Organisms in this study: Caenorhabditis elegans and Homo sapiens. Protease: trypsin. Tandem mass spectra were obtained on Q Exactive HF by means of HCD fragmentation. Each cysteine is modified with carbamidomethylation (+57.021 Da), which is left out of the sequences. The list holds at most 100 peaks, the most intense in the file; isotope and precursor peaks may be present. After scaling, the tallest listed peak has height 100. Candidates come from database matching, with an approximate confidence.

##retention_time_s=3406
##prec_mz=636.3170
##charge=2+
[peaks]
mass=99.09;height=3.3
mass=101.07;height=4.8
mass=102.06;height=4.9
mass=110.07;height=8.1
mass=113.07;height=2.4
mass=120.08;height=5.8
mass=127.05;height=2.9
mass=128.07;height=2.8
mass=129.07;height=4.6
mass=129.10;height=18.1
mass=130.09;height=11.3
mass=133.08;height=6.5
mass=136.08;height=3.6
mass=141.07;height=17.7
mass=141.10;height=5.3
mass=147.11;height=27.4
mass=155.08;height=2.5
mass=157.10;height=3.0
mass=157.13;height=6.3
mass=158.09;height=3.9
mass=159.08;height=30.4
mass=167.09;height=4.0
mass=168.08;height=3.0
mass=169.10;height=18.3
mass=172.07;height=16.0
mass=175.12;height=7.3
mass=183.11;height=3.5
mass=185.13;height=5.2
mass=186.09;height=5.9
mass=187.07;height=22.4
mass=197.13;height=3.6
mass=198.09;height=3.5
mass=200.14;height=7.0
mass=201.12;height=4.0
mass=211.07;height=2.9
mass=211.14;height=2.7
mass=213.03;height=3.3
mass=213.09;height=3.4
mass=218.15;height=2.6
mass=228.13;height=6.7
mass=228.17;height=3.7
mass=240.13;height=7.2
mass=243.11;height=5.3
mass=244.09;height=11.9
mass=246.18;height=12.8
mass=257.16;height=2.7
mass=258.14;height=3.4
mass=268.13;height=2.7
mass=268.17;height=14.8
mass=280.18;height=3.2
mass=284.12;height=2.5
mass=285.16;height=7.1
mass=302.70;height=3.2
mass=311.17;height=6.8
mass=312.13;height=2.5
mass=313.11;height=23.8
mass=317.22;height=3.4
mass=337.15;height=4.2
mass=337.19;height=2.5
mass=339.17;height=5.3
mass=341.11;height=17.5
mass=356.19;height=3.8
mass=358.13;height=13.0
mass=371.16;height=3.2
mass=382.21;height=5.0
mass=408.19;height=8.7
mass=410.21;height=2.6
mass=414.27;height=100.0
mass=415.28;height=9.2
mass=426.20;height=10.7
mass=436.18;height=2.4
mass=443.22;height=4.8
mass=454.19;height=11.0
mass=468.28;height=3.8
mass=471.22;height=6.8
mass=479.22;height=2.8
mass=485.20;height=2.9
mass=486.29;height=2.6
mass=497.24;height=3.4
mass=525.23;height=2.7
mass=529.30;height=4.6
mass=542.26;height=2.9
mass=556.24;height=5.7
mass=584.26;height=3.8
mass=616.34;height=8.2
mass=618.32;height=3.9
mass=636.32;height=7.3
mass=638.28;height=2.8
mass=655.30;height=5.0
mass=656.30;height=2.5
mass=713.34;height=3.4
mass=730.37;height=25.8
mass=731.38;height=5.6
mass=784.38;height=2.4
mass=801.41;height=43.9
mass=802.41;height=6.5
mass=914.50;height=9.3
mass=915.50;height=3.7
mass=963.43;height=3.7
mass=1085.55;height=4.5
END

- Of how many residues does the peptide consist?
  Its length is 13 residues.

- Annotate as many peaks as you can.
  - 147.11: y1 +K
- 246.18: y2 +V
- 317.22: y3 +A
- 414.27: y4 +P
- 529.30: y5 +D
- 616.34: y6 +S
- 730.37: y7 +N
- 801.41: y8 +A
- 914.50: y9 +L
- 1085.55: y11 +GN
- 187.07: b2 +N[+0.9840]A
- 244.09: b3 +G
- 358.13: b4 +N
- 471.22: b5 +L
- 542.26: b6 +A
- 129.10: y1-H2O
- 130.09: y1-NH3
- 228.17: y2-H2O
- 713.34: y7-NH3
- 784.38: y8-NH3
- 341.11: b4-NH3
- 454.19: b5-NH3
- 525.23: b6-NH3
- 159.08: a2
- 443.22: a5
- 101.07: int. AG-CO
- 129.07: int. AG
- 141.10: int. PA-CO
- 157.13: int. LA-CO
- 158.09: int. AN-CO
- 169.10: int. PA
- 172.07: int. GN
- 185.13: int. LA
- 186.09: int. AN
- 200.14: int. NL-CO
- 213.09: int. DP
- 228.13: int. NL
- 243.11: int. AGN
- 268.17: int. PAV
- 284.12: int. DPA
- 285.16: int. GNL
- 356.19: int. AGNL
- 415.28: y4 isotope
- 731.38: y7 isotope
- 802.41: y8 isotope
- 915.50: y9 isotope

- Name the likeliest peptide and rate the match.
  N[+0.9840]AGNLANSDPAVK (prob. 95%)